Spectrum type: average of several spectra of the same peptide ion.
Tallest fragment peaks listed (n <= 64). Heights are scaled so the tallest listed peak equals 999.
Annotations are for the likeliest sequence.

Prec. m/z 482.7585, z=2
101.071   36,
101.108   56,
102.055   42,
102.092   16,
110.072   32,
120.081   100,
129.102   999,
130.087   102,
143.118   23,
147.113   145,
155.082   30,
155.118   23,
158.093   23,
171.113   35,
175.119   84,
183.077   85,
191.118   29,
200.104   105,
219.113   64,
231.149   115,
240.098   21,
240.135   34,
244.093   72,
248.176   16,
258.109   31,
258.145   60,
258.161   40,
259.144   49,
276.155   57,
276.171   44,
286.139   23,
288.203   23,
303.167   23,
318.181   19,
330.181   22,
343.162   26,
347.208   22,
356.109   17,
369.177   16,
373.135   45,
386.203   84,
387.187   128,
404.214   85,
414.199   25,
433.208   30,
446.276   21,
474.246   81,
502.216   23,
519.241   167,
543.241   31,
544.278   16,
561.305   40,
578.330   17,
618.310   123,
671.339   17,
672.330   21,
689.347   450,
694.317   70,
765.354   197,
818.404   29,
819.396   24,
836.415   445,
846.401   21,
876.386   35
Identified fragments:
y1-H2O+: 129.102
y7+: 836.415
y4+: 519.241
y1+: 147.113
y3-NH3+: 387.187
y5+: 618.310
y1-NH3+: 130.087
imm F: 120.081
y3+: 404.214
y3-H2O+: 386.203
precursor-NH3++: 474.246
DQ internal: 244.093
FA internal: 219.113
y2-H2O+: 258.145
y2+: 276.155
a1+: 101.108
b2-NH3+: 259.144
DQE internal: 373.135
b2+: 276.171
imm E: 102.055
b5+: 561.305
b2-H2O+: 258.161
imm Q: 101.071
AV internal: 171.113
QE internal: 258.109
FAVD internal: 433.208
b7+: 818.404
FA-CO internal: 191.118
VDQ internal: 343.162
AVDQ internal: 414.199
y7-NH3+: 819.396
AV-CO internal: 143.118
AVD internal: 286.139
y4-NH3+: 502.216
b3+: 347.208
b3-NH3+: 330.181
QE-H2O internal: 240.098
b6-NH3+: 672.330
b4+: 446.276
FAV internal: 318.181
a2+: 248.176
b5-NH3+: 544.278
Best match: KFAVDQEK 0.99
Formula: C43H69N11O14
Monoisotopic mass: 963.5025 Da
Cleavages seen: 7 of 7

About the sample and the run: The sample comes from Escherichia coli. Acquired with HCD fragmentation.